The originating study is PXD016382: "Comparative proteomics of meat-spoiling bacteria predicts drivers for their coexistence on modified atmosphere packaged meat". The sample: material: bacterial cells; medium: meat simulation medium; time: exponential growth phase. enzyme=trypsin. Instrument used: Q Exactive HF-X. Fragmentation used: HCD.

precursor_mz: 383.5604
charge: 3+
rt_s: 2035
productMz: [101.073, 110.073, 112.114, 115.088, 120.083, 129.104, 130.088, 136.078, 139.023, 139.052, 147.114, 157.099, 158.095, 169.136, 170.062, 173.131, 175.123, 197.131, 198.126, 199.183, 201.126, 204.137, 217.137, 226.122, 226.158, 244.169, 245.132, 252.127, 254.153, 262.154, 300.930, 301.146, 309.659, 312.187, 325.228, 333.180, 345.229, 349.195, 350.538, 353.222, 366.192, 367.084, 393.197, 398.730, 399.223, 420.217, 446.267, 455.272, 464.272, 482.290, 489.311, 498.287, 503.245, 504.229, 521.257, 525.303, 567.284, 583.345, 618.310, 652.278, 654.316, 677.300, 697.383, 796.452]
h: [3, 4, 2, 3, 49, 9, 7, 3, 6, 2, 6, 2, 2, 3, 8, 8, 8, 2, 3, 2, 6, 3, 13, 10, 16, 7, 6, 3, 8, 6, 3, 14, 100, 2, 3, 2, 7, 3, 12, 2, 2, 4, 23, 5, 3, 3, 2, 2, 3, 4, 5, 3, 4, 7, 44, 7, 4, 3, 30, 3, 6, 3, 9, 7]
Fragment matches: 175.123 is y1 +R, 345.229 is y3 +GI, 482.290 is y4 +H, 583.345 is y5 +T, 697.383 is y6 +N, 349.195 is y6++, 796.452 is y7 +V, 398.730 is y7++, 455.272 is y8++ +I, 525.303 is y10++ +GT[Dehydrated], 350.538 is y10+++, 157.099 is b2 +VG, 353.222 is b4 +T[Dehydrated]I, 158.095 is y1-NH3, 446.267 is y8-H2O++, 129.104 is a2, 325.228 is a4, 110.073 is imm H
Rank 1: VGT[Dehydrated]IVNTHGIR (confidence 0.40); alternatively something else (confidence 0.60)
Measured neutral mass: 1147.659 Da